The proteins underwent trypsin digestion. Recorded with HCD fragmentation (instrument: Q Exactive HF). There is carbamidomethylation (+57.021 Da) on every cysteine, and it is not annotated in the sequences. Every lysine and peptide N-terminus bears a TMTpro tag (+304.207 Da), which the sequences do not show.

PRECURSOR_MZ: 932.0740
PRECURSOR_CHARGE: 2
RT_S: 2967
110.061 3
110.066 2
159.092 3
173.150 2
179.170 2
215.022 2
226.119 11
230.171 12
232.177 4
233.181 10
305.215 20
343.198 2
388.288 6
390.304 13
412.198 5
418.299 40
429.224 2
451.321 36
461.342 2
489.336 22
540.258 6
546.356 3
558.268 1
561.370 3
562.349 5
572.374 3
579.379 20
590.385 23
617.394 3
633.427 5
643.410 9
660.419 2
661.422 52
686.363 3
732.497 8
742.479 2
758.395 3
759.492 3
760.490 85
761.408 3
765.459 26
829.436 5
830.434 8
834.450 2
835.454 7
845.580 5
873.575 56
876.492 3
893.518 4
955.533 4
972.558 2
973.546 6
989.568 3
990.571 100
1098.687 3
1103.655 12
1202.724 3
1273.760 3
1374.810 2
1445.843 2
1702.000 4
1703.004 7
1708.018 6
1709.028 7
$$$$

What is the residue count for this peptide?
It has 11 residues.

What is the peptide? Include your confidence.
LATAVIPQWQK
Match probability: 99%

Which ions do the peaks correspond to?
159.092 imm(W) | 226.119 int PQ | 305.215 cleaved tag | 343.198 int ATAV | 390.304 a1+ | 412.198 int PQW | 418.299 b1+ | 451.321 y1+ | 461.342 a2+ | 489.336 b2+ | 540.258 int PQWQ | 561.370 y2-H2O+ | 562.349 y2-NH3+ | 572.374 b3-H2O+ | 579.379 y2+ | 590.385 b3+ | 633.427 a4+ | 643.410 b4-H2O+ | 661.422 b4+ | 732.497 a5+ | 742.479 b5-H2O+ | 760.490 b5+ | 765.459 y3+ | 845.580 a6+ | 873.575 b6+ | 876.492 y4-NH3+ | 893.518 y4+ | 973.546 y5-NH3+ | 990.571 y5+ | 1098.687 b8+ | 1103.655 y6+ | 1202.724 y7+ | 1273.760 y8+ | 1374.810 y9+ | 1445.843 y10+

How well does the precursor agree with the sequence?
The theoretical m/z is 932.0710, which gives an error of +3.2 ppm.

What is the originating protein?
Alanine--tRNA ligase, cytoplasmic (AARS1, P49588), residues 802 to 812.

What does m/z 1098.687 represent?
The ion b8+ accounts for m/z 1098.687: the first 8 residues (LATAVIPQ), charge 1+.